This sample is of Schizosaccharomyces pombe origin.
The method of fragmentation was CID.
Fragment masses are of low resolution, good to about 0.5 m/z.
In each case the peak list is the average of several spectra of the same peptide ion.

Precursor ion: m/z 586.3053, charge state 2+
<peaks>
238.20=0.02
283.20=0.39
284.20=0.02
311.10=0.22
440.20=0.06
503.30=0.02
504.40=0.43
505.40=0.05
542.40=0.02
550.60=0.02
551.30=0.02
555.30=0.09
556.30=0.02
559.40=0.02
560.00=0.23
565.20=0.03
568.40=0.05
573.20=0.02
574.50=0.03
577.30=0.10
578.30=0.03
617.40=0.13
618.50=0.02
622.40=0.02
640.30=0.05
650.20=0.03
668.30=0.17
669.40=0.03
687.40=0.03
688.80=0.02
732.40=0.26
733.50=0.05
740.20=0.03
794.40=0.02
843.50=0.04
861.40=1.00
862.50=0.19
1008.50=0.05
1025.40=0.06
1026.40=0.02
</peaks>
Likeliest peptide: YFEDIPFIK
Probability: 99%
Calculated monoisotopic mass: 1170.5961 Da
Bond coverage: 6 of 8
Source protein: Uncharacterized helicase C694.02 (SPAC694.02, Q9P7T8)
Protein positions: 1004-1012
Protein's organism: Schizosaccharomyces pombe
Residues whose order the peaks leave open: P6-I8
Ion assignments: 861.40 y7, 504.40 y4, 283.20 a2, 732.40 y6, 311.10 b2, 862.50 y7 isotope, 668.30 b5, 617.40 y5, 577.30 p-H2O^2+, 555.30 b4, 1025.40 b8, 440.20 b3, 640.30 a5, 505.40 y4 isotope, 1008.50 y8, 733.50 y6 isotope, 843.50 y7-H2O, 650.20 b5-H2O, 669.40 b5 isotope, 1026.40 b8 isotope, 618.50 y5 isotope, 556.30 b4 isotope